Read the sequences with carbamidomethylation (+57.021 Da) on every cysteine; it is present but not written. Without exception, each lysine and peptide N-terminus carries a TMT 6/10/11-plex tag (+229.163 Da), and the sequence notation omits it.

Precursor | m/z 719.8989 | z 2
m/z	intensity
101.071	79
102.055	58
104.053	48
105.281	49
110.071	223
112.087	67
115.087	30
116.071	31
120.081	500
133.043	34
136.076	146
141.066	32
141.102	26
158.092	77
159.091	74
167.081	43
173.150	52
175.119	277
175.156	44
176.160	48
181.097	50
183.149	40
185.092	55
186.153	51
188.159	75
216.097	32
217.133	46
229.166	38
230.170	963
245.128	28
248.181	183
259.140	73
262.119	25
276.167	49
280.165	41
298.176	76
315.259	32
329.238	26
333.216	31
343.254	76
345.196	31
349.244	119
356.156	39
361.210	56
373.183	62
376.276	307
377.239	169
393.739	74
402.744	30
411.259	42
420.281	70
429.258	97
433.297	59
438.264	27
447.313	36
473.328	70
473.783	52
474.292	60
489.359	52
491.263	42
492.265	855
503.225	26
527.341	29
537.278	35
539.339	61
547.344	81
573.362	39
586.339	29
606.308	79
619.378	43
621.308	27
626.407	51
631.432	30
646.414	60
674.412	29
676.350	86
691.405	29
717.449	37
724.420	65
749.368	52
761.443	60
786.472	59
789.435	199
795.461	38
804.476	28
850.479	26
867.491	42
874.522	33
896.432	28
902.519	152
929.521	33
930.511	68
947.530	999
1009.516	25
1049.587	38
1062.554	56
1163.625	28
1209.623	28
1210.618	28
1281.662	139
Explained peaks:
112.087	imm(R-17)
120.081	imm(F)
158.092	y1-17
167.081	internal PS-18
175.119	y1
185.092	internal PS
216.097	internal NT
230.170	whole tag
259.140	y2-17
262.119	internal FN
276.167	y2
280.165	internal PSL-18
298.176	internal PSL
349.244	a1
373.183	y3-17
377.239	b1
411.259	internal PSLL
492.265	b2
537.278	y4
676.350	b4
761.443	a5
789.435	b5
850.479	y7
874.522	a6
902.519	b6
929.521	y8-18
930.511	y8-17
947.530	y8
1049.587	b7
1062.554	y9
1163.625	b8
Proposed peptide: FDPSLLFNTR
Estimated confidence: confident
PTMs: only the fixed ones
Elemental formula: C64[13C]4H104N15[15N]O18
Error: +0.9 ppm
Matched intensity: 58%
Backbone bonds with an ion: 9 of 9
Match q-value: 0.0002
Organism: Oreochromis niloticus
Order not fixed by the main ion series: none

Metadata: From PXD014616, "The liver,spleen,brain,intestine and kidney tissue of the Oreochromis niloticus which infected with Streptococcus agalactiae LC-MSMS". Origin (species): Oreochromis niloticus niloticus. Nile tilapia were infected with a virulent Streptococcus agalactiae strain (HN016) or its attenuated passage-derived strain (YM001), alongside uninfected controls, to study how the pathogen causes acute meningitis. Host tissues were analysed by TMT-labelled quantitative proteomics with high-pH peptide fractionation. Conditions of this sample: fraction: 10. Protein digestion was performed with trypsin. Acquired on Q Exactive with HCD.